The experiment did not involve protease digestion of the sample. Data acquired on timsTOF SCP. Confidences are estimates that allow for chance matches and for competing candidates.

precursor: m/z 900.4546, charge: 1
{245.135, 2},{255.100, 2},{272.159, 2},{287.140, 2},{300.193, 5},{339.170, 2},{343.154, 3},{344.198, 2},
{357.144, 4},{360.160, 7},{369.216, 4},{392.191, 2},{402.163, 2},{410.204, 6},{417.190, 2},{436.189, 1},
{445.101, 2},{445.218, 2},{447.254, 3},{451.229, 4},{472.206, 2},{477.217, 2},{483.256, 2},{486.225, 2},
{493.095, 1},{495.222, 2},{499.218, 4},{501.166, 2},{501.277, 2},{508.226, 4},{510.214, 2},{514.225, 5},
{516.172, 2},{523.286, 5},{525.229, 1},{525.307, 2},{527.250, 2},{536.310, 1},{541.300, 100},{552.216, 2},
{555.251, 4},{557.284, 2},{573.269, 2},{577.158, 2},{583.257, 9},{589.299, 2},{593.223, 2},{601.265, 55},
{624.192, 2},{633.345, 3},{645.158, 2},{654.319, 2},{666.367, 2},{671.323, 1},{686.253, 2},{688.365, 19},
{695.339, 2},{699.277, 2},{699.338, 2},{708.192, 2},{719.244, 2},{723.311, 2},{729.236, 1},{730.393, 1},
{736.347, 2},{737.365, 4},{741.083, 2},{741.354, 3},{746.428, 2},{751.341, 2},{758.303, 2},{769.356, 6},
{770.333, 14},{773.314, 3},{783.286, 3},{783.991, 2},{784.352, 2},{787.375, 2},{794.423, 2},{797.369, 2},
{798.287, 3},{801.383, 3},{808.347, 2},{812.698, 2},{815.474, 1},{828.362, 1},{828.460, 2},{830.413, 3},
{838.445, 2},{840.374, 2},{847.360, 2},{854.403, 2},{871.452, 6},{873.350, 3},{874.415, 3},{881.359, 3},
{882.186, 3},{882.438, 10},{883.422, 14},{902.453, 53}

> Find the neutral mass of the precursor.
899.447 Da; that is (m/z − 1.00728) times 1.

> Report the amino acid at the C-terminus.
Leucine or isoleucine (L/I)

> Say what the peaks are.
541.300 -> y6, 601.265 -> b6, 688.365 -> y7, 883.422 -> prec-NH3, 882.438 -> prec-H2O, 583.257 -> b6-H2O, 360.160 -> b3, 410.204 -> internal-PGSPA, 769.356 -> b8, 523.286 -> y6-H2O, 300.193 -> y3, 514.225 -> b5, 369.216 -> y4-H2O, 741.354 -> a8, 751.341 -> b8-H2O, 573.269 -> a6, 339.170 -> internal-PGSP

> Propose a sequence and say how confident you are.
1. DPFPGSPAI 99%